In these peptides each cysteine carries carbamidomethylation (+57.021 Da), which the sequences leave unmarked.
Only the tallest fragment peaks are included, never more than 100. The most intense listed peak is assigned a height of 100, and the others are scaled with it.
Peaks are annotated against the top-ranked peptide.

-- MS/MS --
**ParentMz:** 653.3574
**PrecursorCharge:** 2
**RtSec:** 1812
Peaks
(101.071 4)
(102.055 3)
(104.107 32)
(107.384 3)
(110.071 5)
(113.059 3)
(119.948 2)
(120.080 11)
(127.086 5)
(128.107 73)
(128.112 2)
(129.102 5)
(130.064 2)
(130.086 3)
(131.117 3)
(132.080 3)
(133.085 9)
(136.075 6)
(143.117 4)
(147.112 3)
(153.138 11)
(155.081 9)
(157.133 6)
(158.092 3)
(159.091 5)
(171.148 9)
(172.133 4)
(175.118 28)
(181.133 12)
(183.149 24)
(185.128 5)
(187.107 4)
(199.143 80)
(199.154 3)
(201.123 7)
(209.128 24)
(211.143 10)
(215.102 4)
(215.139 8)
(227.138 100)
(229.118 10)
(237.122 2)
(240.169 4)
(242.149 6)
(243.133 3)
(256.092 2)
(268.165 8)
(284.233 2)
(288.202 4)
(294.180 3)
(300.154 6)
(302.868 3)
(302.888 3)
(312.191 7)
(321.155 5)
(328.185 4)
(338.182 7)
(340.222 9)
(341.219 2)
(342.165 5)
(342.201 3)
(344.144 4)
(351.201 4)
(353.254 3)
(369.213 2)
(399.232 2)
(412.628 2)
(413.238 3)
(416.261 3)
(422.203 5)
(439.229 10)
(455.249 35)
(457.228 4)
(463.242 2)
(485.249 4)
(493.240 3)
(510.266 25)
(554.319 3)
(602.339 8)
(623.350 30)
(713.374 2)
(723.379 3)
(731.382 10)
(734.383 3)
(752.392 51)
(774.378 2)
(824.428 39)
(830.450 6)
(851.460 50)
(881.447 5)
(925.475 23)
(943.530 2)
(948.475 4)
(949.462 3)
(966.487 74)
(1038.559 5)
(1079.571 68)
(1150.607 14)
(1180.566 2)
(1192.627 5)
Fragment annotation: 175.118 = y_1; 338.182 = y_2; 439.229 = y_3; 510.266 = y_4; 623.350 = y_5; 752.392 = y_6; 851.460 = y_7; 966.487 = y_8; 1079.571 = y_9; 1150.607 = y_10; 227.138 = b_2; 340.222 = b_3; 455.249 = b_4; 554.319 = b_5; 158.092 = y_1-NH3; 321.155 = y_2-NH3; 422.203 = y_3-NH3; 493.240 = y_4-NH3; 734.383 = y_6-H2O; 948.475 = y_8-H2O; 949.462 = y_8-NH3; 209.128 = b_2-H2O; 128.107 = a_1; 199.143 = a_2; 157.133 = internal AL-CO; 185.128 = internal AL; 187.107 = internal DV-CO; 201.123 = internal LD-CO; 215.102 = internal DV; 215.139 = internal EI-CO; 229.118 = internal LD; 243.133 = internal EI; 300.154 = internal ALD; 328.185 = internal LDV; 342.201 = internal VEI; 344.144 = internal DVE; 413.238 = internal VEIA; 457.228 = internal LDVE; 102.055 = E immonium; 136.075 = Y immonium
Top candidate: (+42.01)-LALDVEIATYR
Match confidence: 85%
Modified residues: acetylation on the N-terminus | Molecular formula: C59H96N14O19 | Explained intensity: 68% | Backbone bonds with an ion: 10 of 10 | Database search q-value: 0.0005 | Measured neutral mass: 1304.700 Da | Order taken from the database: none

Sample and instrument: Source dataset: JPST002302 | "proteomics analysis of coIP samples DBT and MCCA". The sample comes from Mus musculus. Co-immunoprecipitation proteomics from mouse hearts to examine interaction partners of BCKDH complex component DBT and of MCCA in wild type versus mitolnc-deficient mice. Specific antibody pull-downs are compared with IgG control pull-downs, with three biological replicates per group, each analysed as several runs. Recorded for this sample: treatment: anti-MCCA antibody pull-down. Proteolysis: trypsin. The measurements used Q Exactive as the mass spectrometer and HCD for fragmentation.